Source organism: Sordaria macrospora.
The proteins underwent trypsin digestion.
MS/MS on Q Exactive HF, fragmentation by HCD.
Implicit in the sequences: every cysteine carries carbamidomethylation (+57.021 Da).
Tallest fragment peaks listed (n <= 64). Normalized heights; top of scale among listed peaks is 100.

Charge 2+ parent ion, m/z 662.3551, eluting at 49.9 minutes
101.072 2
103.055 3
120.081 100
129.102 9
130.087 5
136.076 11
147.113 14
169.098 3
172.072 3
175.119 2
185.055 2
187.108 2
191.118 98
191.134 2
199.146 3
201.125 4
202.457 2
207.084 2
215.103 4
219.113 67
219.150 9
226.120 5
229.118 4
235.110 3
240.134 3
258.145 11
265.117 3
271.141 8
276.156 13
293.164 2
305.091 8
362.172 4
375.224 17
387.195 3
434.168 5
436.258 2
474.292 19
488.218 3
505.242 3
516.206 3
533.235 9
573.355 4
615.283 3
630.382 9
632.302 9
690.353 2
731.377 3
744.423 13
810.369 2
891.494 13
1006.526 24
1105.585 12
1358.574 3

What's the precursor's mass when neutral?
Mass (neutral) 1322.696 Da, computed as (m/z − 1.00728) × 2.

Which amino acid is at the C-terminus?
The residue is lysine (K).

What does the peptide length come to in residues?
It contains 12 residues.

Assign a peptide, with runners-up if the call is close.
#1 AFVDFNGVVVEK | 99%

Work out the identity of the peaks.
120.081 -> imm. F, 129.102 -> y1-H2O, 130.087 -> y1-NH3, 147.113 -> y1, 172.072 -> NG internal, 187.108 -> VD-CO internal, 191.118 -> a2, 199.146 -> VV internal, 201.125 -> VE-CO internal, 215.103 -> VD internal, 219.113 -> b2, 229.118 -> VE internal, 258.145 -> y2-H2O, 271.141 -> NGV internal, 276.156 -> y2, 362.172 -> FVD internal, 375.224 -> y3, 434.168 -> DFNG internal, 474.292 -> y4, 573.355 -> y5, 630.382 -> y6, 744.423 -> y7, 891.494 -> y8, 1006.526 -> y9, 1105.585 -> y10

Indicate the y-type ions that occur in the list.
y1, y2, y3, y4, y5, y6, y7, y8, y9 and y10.

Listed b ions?
b2.